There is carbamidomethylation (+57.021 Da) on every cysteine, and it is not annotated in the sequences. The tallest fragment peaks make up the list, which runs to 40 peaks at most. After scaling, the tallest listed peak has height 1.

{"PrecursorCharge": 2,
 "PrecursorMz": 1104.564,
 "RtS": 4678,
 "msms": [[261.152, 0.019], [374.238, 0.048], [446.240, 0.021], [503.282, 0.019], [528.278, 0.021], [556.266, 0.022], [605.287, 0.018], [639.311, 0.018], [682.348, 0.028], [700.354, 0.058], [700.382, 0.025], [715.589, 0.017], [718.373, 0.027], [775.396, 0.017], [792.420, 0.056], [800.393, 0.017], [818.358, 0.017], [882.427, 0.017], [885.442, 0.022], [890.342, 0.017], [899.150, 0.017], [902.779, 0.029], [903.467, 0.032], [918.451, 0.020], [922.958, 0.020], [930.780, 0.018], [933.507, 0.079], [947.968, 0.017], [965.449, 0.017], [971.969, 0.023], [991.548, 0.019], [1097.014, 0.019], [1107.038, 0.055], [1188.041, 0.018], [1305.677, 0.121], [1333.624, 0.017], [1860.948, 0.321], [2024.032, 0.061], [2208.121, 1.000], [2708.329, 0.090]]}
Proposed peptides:
  ALYPSSVGQPFQGPYLEINK | 90%
Elemental formula: C103H154N24O30; Share of listed intensity explained: 73%; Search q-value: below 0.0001; Precursor neutral mass: 2207.113 Da
Fragment assignments: 261.152: y2, 374.238: y3, 503.282: y4, 700.354: b7-18, 718.373: b7, 775.396: b8, 885.442: b9-18, 903.467: b9, 933.507: y8, 1305.677: y11, 1860.948: y17, 2024.032: y18, 2208.121: p

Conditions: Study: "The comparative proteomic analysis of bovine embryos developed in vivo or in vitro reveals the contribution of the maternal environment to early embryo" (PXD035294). Organism(s): Bos taurus. The digesting enzyme was trypsin. These spectra were measured on timsTOF.